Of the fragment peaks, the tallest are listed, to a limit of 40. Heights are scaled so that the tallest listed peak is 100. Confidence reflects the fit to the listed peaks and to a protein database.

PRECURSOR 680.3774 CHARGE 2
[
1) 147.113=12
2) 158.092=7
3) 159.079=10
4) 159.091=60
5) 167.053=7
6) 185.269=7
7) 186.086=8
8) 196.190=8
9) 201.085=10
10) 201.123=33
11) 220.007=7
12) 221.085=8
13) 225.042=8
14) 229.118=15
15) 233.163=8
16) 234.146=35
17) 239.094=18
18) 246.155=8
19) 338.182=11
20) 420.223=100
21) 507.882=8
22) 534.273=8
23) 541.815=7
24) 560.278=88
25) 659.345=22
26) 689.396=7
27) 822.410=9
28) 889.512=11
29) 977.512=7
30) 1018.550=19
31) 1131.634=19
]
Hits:
- EVLETVSEGLRK | 90%
Formula: C58H102N16O21 | Theoretical neutral mass: 1358.7405 Da | Mass error: -0.2 ppm | Share of listed intensity explained: 20% | Residues the ladder does not order: E1-V2, T5-V6, S7-R11
Peak identities:
[
1) 147.113=12 y_1
2) 158.092=7 none
3) 159.079=10 none
4) 159.091=60 none
5) 167.053=7 none
6) 185.269=7 none
7) 186.086=8 none
8) 196.190=8 none
9) 201.085=10 none
10) 201.123=33 a_2
11) 220.007=7 none
12) 221.085=8 none
13) 225.042=8 none
14) 229.118=15 b_2
15) 233.163=8 none
16) 234.146=35 none
17) 239.094=18 none
18) 246.155=8 none
19) 338.182=11 none
20) 420.223=100 none
21) 507.882=8 none
22) 534.273=8 none
23) 541.815=7 none
24) 560.278=88 none
25) 659.345=22 none
26) 689.396=7 y_6
27) 822.410=9 none
28) 889.512=11 y_8
29) 977.512=7 none
30) 1018.550=19 y_9
31) 1131.634=19 y_10
]

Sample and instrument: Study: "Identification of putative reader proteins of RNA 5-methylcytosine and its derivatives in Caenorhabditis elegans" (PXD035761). Species: Caenorhabditis elegans. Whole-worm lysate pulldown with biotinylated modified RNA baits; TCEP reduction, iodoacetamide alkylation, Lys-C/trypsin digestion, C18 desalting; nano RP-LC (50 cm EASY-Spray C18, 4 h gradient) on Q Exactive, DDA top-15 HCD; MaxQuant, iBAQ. Conditions of this sample: material: whole worm lysate, RNA bait pulldown; time: gravid adult; medium: NGM plates with E. coli HB101. Digestion protease: trypsin. Tandem mass spectra were obtained on Q Exactive. Note that fragments of known charge are reported as if singly charged.